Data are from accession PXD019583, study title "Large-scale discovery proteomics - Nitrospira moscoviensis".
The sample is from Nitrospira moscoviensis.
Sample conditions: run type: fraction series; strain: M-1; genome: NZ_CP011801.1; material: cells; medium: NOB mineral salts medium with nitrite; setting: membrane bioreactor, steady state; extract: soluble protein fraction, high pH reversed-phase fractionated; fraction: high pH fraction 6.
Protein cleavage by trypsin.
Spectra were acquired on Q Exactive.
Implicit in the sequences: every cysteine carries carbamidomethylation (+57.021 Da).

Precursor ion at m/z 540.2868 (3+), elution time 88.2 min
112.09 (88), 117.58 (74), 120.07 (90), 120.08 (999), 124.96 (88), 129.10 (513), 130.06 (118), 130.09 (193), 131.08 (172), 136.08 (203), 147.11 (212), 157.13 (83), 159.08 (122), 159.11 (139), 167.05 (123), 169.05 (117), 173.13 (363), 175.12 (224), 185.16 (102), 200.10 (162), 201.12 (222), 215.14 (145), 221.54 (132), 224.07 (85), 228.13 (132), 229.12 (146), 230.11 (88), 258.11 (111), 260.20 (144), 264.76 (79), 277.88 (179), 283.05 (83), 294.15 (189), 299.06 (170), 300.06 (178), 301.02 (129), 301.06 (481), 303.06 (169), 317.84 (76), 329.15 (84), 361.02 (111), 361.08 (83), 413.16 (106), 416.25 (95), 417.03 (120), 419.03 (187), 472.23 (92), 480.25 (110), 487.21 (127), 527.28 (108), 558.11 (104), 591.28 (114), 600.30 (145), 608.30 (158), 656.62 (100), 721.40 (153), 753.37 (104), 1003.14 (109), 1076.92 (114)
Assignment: SAAQELVQAIQSVM[Oxidation]K - 0.99
Mods: oxidation on M14 | Monoisotopic mass: 1617.8396 Da | Precursor error: -0.6 ppm | Share of listed intensity explained: 24% | Bond coverage: 8 of 14 | Taxon: Nitrospira moscoviensis | Precursor neutral mass: 1617.839 Da | Order not shown by the fragments: S1-A2, Q4-E5, V7-I10, S12-V13
What each peak is: {"129.10": "y1-H2O", "130.09": "y1-NH3", "131.08": "a2", "147.11": "y1", "159.08": "b2", "230.11": "b3", "294.15": "y2", "416.25": "y4-CH4SO", "480.25": "y4", "487.21": "b5", "591.28": "y5-NH3", "600.30": "b6", "608.30": "y5"}